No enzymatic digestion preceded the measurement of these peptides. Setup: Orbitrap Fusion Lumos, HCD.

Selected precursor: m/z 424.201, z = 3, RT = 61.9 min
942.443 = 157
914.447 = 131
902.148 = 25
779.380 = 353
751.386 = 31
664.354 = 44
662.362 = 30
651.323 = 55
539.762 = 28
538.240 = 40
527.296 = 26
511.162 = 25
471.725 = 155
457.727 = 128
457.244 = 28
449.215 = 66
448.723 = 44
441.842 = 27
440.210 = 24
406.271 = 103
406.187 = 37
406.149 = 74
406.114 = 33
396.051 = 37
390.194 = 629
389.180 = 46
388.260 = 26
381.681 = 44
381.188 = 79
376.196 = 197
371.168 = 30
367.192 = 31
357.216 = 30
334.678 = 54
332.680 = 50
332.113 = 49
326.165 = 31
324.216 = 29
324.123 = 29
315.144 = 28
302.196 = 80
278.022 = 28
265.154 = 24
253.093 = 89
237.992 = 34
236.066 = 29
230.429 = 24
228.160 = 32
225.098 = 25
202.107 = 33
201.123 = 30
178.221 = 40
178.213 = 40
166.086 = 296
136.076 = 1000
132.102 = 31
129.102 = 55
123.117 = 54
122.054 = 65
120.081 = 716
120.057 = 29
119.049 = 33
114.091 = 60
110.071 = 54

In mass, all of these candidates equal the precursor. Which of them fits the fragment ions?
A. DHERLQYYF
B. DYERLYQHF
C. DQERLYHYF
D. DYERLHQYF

A; DHERLQYYF. The matched b and y ions number 9 for A, 1 for B, 4 for C and 3 for D.

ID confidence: 99%
Marked peaks:
imm H	110.071
imm F	120.081
imm Y	136.076
y1	166.086
a2	225.098
b2	253.093
b5^2+	326.165
b6-18^2+	381.188
b6-17^2+	381.681
b6^2+	390.194
b7^2+	471.725
int ERLQ	527.296
b4	538.240
b5	651.323
a6	751.386
b6	779.380
a7	914.447
b7	942.443